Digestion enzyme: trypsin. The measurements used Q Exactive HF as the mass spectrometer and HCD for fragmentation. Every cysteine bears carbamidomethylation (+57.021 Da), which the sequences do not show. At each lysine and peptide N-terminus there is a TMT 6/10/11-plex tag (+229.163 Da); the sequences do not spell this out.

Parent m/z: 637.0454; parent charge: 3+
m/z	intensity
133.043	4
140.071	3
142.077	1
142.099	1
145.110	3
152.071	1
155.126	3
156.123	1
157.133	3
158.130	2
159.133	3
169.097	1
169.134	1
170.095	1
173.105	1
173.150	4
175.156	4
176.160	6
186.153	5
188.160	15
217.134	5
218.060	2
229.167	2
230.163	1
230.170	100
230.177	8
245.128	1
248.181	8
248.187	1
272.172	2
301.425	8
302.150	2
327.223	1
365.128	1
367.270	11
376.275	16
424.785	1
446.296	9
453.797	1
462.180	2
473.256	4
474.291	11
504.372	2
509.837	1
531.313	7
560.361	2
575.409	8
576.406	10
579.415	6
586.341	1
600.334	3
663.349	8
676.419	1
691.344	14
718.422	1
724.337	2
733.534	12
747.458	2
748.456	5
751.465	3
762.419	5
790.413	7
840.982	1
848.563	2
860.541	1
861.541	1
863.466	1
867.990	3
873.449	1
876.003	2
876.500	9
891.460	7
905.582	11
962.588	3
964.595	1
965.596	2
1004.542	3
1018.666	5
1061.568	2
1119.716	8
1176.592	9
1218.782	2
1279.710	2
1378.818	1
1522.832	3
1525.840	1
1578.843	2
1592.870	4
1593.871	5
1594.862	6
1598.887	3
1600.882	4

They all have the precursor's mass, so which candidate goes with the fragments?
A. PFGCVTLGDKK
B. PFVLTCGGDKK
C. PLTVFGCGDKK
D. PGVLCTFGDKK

Which one? A, PFGCVTLGDKK.

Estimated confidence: secure
Explained peaks: 133.043 (imm C(cam)) | 230.170 (cleaved tag) | 327.223 (b1) | 365.128 (int. FGC) | 367.270 (y2++) | 376.275 (y1) | 424.785 (y3++) | 446.296 (a2) | 474.291 (b2) | 509.837 (y5++) | 531.313 (b3) | 560.361 (y6++) | 663.349 (a4) | 691.344 (b4) | 718.422 (y9++) | 733.534 (y2) | 762.419 (a5) | 790.413 (b5) | 848.563 (y3) | 863.466 (a6) | 873.449 (b6-H2O) | 891.460 (b6) | 905.582 (y4) | 1004.542 (b7) | 1018.666 (y5) | 1061.568 (b8) | 1119.716 (y6) | 1176.592 (b9) | 1218.782 (y7) | 1378.818 (y8)